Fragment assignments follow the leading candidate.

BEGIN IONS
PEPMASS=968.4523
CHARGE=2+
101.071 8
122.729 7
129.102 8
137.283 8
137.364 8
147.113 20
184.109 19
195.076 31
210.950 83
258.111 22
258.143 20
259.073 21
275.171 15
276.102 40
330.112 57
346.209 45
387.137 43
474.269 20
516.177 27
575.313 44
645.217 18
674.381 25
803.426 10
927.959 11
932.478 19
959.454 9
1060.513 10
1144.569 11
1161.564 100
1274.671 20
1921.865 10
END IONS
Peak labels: y10 (1161.564); b3-17 (330.112); y3 (346.209); y5 (575.313); b4-17 (387.137); b2 (276.102); b5-17 (516.177); y6 (674.381); int. QE (258.111); b2-17 (259.073); y1 (147.113); y11 (1274.671); y4 (474.269); y2-17 (258.143); y8 (932.478); b6-17 (645.217); y2 (275.171); y10-17 (1144.569); y9 (1060.513); y7 (803.426); parent-18(2+) (959.454); y1-18 (129.102); a1 (101.071)
Potential peptides:
1. QM[Oxidation]AGEEITQEEVTQAQK - confident
Modifications: oxidation on M2; Elemental formula: C78H130N22O33S; Monoisotopic mass: 1934.8891 Da; Precursor mass error: +0.5 ppm; Explained intensity: 77%; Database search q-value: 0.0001; Protein match: UPF0342 protein YheA (yheA, O07542); Position in protein: 56-72; Neutral mass: 1934.890 Da

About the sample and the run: The analysed material came from Bacillus subtilis subsp. subtilis str. 168. Enzyme used for proteolysis: trypsin. The spectra were recorded on Q Exactive.